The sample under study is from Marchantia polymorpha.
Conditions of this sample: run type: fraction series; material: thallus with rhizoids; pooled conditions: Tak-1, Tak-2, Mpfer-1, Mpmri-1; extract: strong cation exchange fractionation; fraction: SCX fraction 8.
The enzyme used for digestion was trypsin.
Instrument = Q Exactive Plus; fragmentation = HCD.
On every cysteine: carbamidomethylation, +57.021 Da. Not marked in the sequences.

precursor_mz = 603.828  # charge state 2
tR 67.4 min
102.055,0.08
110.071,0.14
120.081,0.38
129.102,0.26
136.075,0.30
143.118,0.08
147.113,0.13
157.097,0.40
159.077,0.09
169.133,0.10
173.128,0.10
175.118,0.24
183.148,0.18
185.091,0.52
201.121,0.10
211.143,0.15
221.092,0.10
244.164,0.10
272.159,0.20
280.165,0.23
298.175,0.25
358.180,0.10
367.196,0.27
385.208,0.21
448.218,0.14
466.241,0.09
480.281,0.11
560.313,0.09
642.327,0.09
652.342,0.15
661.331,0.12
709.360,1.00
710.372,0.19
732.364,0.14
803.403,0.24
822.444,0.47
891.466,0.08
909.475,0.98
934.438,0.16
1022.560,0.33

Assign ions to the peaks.
m/z 175.118: y1
m/z 466.241: y3
m/z 652.342: y5
m/z 709.360: y6
m/z 822.444: y7
m/z 909.475: y8
m/z 1022.560: y9
m/z 560.313: y10²⁺
m/z 185.091: b2
m/z 298.175: b3
m/z 385.208: b4
m/z 891.466: y8-H2O
m/z 280.165: b3-H2O
m/z 367.196: b4-H2O
m/z 480.281: b5-H2O
m/z 157.097: a2
m/z 173.128: internal LS-CO
m/z 183.148: internal PL-CO
m/z 201.121: internal LS
m/z 211.143: internal PL
m/z 136.075: immonium Y

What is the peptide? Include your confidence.
SPLSLGSVYQR (prob. 0.99)

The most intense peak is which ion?
The ion y6 accounts for m/z 709.360: the last 6 residues (GSVYQR), charge 1+.